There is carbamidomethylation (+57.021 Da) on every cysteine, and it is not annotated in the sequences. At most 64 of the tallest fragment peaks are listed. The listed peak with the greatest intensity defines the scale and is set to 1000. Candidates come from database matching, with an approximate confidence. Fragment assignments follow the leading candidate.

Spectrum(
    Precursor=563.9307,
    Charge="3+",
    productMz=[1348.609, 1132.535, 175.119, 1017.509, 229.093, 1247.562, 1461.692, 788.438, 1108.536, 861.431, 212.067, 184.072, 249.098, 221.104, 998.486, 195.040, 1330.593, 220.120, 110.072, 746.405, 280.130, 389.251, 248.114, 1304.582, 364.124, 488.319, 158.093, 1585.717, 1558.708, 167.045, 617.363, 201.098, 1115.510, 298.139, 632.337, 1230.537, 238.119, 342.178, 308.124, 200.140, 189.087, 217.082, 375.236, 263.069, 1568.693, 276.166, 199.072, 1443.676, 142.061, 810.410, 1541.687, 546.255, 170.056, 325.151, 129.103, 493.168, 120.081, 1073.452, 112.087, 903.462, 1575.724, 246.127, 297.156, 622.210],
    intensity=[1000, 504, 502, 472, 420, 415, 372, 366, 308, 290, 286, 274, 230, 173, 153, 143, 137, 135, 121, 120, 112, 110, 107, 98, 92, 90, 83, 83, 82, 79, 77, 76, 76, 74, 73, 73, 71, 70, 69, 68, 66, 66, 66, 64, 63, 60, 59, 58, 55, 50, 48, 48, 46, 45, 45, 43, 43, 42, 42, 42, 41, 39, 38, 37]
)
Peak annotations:
* 175.119 = y1 +R
* 276.166 = y2 +T
* 389.251 = y3 +L
* 632.337 = y5 +NE
* 788.438 = y6 +R
* 903.462 = y7 +D
* 1017.509 = y8 +N
* 1132.535 = y9 +D
* 1247.562 = y10 +D
* 1348.609 = y11 +T
* 1461.692 = y12 +I
* 1575.724 = y13 +N
* 229.093 = b2 +NN
* 342.178 = b3 +I
* 158.093 = y1-NH3
* 1115.510 = y9-NH3
* 1230.537 = y10-NH3
* 1330.593 = y11-H2O
* 1443.676 = y12-H2O
* 1558.708 = y13-NH3
* 212.067 = b2-NH3
* 325.151 = b3-NH3
* 201.098 = a2
* 189.087 = internal-TD-CO
* 199.072 = internal-TD-H2O
* 217.082 = internal-TD
* 112.087 = immonium R-NH3
First choice: NNITDDNDRNELTR [firm, 99%]
Modifications: none
Elemental formula: C65H108N24O29
Theoretical neutral mass: 1688.7714 Da
Intensity explained: 60%
Backbone bonds with an ion: 12 of 13
Neutral mass: 1688.770 Da

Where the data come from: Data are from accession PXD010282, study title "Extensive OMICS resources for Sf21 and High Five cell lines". Organisms in this study: Spodoptera frugiperda and Trichoplusia ni. Sample details: strain: Sf21; material: cells; extract: tryptic peptides, high pH reversed-phase prefractionated; method: MaxQuant Andromeda peak list, HCD FTMS. The digest was prepared with trypsin. Fragment peaks have been charge-reduced to 1+ wherever their charge could be determined.